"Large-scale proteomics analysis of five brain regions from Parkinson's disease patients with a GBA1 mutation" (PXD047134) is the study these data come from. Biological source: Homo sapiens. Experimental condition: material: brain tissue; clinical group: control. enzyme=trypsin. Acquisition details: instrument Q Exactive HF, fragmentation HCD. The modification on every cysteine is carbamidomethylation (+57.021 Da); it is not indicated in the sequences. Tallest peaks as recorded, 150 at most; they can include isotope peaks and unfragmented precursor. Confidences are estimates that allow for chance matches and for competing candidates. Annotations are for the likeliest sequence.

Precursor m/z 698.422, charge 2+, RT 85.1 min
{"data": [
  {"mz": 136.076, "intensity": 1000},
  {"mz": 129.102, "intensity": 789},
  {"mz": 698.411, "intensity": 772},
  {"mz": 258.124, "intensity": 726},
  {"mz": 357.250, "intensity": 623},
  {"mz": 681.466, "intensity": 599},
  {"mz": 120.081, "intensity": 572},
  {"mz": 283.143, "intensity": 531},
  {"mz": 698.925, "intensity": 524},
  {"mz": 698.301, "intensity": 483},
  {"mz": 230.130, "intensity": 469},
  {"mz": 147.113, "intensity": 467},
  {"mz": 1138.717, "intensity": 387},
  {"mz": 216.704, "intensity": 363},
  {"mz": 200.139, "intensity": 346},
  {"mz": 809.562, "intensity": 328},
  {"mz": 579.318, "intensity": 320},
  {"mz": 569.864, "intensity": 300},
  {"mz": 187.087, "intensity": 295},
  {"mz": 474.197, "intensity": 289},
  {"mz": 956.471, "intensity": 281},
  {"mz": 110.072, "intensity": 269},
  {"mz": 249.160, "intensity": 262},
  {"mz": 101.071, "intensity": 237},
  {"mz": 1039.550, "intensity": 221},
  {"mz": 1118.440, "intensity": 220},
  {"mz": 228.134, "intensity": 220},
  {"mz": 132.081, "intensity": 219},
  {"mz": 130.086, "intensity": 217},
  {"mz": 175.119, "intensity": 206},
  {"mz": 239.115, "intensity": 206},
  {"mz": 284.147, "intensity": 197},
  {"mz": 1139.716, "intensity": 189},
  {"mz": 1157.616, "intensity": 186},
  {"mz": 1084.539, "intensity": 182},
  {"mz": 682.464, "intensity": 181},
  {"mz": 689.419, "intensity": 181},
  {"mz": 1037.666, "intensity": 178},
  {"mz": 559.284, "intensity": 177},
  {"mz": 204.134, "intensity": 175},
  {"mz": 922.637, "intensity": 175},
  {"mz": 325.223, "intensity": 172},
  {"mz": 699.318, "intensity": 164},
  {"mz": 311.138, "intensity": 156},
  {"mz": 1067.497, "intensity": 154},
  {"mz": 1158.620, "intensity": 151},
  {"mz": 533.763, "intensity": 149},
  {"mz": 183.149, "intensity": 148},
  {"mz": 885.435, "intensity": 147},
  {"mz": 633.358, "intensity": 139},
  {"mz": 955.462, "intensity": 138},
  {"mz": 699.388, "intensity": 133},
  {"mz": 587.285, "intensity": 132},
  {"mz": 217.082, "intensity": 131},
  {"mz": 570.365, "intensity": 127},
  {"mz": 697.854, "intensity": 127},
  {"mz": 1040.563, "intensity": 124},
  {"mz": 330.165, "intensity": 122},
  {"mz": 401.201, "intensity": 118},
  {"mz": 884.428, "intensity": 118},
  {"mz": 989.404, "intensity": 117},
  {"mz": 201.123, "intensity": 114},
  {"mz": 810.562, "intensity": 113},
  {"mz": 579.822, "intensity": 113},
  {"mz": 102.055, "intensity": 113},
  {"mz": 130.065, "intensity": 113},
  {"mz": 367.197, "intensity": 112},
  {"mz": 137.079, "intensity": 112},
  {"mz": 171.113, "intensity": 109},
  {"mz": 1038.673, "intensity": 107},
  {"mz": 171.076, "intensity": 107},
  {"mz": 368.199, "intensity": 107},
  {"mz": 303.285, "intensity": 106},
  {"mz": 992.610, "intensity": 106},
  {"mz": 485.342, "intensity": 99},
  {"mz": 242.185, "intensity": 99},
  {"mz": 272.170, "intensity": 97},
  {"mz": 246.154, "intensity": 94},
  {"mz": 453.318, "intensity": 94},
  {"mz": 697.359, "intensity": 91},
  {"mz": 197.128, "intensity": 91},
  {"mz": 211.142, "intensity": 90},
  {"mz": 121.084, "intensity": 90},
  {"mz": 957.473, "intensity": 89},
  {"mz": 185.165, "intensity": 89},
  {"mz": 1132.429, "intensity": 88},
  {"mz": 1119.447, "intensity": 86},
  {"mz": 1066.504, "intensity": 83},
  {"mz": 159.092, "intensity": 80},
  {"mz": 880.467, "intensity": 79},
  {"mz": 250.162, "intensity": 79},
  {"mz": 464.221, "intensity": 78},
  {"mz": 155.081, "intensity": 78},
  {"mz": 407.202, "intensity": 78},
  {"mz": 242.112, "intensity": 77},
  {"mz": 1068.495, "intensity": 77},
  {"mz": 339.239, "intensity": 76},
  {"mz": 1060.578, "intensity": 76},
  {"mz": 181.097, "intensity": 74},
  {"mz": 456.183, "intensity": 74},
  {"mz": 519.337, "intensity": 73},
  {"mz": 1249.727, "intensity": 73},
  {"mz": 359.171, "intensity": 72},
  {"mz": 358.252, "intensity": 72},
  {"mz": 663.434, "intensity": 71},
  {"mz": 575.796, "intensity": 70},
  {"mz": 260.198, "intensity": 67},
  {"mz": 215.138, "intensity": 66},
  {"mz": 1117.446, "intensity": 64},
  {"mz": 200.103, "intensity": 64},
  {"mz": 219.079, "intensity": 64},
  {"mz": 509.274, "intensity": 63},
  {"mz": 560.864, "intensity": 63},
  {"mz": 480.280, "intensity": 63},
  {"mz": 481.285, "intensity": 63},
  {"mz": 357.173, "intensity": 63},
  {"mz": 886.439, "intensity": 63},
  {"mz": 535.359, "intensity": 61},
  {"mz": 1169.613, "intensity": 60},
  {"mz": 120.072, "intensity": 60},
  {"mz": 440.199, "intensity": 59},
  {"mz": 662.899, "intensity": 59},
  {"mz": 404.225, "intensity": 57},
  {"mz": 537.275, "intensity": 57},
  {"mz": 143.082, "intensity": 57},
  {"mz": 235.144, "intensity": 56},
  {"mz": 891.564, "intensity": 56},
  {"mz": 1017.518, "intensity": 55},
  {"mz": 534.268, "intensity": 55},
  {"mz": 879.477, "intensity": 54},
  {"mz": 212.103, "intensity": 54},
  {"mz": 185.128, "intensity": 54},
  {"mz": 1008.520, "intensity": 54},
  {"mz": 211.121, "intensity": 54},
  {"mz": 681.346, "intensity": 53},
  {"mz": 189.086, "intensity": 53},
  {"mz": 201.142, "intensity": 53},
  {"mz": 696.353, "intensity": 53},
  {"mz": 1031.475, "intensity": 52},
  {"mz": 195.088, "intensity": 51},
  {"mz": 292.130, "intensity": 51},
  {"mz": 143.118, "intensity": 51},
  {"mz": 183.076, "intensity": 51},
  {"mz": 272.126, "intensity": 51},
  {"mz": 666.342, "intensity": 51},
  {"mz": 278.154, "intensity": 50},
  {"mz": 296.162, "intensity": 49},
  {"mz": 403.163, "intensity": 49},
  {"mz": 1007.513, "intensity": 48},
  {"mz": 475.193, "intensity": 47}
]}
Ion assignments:
129.10	y1-H2O
130.09	y1-NH3
147.11	y1
159.09	W immonium
230.13	a2
242.19	y2-H2O
258.12	b2
260.20	y2
325.22	KPV internal
330.17	TDI internal
339.24	y3-H2O
357.25	y3
358.25	y3 M+1
359.17	b3
403.16	WTD internal
453.32	y8-NH3²⁺
456.18	b4-H2O
474.20	b4
485.34	y4
519.34	y9²⁺
535.36	PVKPI internal
559.28	a5
560.86	y10-H2O²⁺
569.86	y10²⁺
570.37	y10²⁺ M+1
587.29	b5
662.90	y11²⁺
681.47	y6
682.46	y6 M+1
689.42	p-H2O²⁺
809.56	y7
810.56	y7 M+1
922.64	y8
1037.67	y9
1038.67	y9 M+1
1138.72	y10
1139.72	y10 M+1
1249.73	b11
Sequence: AWTDIKPVKPIK (confidence 99%)
Chemical formula: C67H110N16O16 | Matched intensity: 34% | Backbone bonds with an ion: 10 of 11 | Protein's organism: Homo sapiens